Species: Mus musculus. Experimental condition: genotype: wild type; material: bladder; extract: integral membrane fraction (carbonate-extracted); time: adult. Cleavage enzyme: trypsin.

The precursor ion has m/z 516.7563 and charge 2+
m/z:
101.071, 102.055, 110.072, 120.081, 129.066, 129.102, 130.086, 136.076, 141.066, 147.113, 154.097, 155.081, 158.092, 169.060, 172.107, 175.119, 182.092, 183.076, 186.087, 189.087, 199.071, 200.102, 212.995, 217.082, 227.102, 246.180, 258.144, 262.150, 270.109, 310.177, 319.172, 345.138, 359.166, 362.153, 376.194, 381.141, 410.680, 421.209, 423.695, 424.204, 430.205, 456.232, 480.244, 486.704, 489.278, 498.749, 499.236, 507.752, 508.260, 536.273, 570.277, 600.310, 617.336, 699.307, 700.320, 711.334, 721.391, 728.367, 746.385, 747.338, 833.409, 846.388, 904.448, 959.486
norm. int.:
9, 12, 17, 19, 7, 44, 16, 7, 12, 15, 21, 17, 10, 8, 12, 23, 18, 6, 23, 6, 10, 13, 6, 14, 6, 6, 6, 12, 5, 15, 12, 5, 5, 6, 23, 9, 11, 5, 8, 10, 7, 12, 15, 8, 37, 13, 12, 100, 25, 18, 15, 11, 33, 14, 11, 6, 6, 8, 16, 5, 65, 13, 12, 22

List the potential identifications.
QASEQLNSR (prob. 99%)

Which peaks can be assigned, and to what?
101.071	a1
102.055	immonium E
158.092	y1-NH3
172.107	a2
175.119	y1
182.092	b2-H2O
183.076	b2-NH3
189.087	SE-CO internal
199.071	SE-H2O internal
200.102	b2
217.082	SE internal
262.150	y2
270.109	b3-NH3
345.138	SEQ internal
359.166	y3-NH3
376.194	y3
489.278	y4
507.752	prec-H2O²⁺
600.310	y5-NH3
617.336	y5
728.367	y6-H2O
746.385	y6
833.409	y7
904.448	y8

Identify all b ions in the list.
b2.

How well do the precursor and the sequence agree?
Calculated m/z 516.7571 implies an error of -1.5 ppm.

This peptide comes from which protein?
Dystrophin (Dmd, P11531), residues 805 to 813.

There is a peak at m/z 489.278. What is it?
The signal at m/z 489.278 is annotated y4: the last 4 residues (LNSR), charge 1+.